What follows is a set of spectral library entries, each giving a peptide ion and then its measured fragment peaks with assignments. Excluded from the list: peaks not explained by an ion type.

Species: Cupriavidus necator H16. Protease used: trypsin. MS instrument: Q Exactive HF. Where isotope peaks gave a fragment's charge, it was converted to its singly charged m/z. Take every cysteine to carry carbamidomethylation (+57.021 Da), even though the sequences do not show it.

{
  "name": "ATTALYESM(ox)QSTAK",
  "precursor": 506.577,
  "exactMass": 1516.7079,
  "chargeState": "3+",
  "mz": [101.071, 102.055, 129.103, 130.086, 136.076, 145.097, 147.113, 155.081, 157.134, 173.092, 185.129, 218.150, 235.074, 249.160, 256.130, 265.117, 268.165, 274.139, 277.154, 286.176, 293.113, 319.198, 327.166, 345.177, 406.229, 440.251, 517.264, 534.287, 704.357, 768.353, 996.466, 1060.468],
  "h": [11, 27, 25, 22, 100, 59, 23, 11, 10, 45, 4, 11, 4, 11, 21, 4, 4, 4, 4, 7, 5, 9, 9, 7, 11, 5, 8, 11, 9, 14, 4, 4],
  "label": ["immonium Q", "immonium E", "y1-H2O", "y1-NH3", "immonium Y", "a2", "y1", "b2-H2O", "AL-CO internal", "b2", "AL internal", "y2", "SM(ox) internal", "LY-CO internal", "b3-H2O", "YE-CO internal", "TAL-H2O internal", "b3", "LY internal", "TAL internal", "YE internal", "y3", "b4-H2O", "b4", "y4", "b5-H2O", "y5-NH3", "y5", "y7-CH4SO", "y7", "y9-CH4SO", "y9"]
}
Probability: 0.99

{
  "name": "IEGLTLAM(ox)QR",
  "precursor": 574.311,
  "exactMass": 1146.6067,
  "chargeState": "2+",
  "mz": [101.072, 102.055, 143.119, 158.092, 159.077, 169.061, 171.113, 175.119, 187.071, 215.139, 243.134, 272.160, 282.145, 300.155, 303.178, 385.244, 450.212, 457.251, 496.281, 514.288, 521.250, 570.337, 634.335, 671.385, 735.382, 784.464, 841.490, 905.488, 970.529, 1034.525],
  "h": [7, 14, 14, 7, 4, 4, 6, 26, 14, 100, 63, 9, 5, 71, 8, 9, 7, 19, 5, 4, 29, 14, 18, 41, 40, 8, 65, 38, 16, 12],
  "label": ["immonium Q", "immonium E", "GL-CO internal", "y1-NH3", "EG-CO internal", "EG-H2O internal", "GL internal", "y1", "EG internal", "a2", "b2", "a3", "b3-H2O", "b3", "y2", "GLTL internal", "y3", "y4-CH4SO", "b5-H2O", "b5", "y4", "y5-CH4SO", "y5", "y6-CH4SO", "y6", "y7-CH4SO", "y8-CH4SO", "y8", "y9-CH4SO", "y9"]
}
Probability: 0.99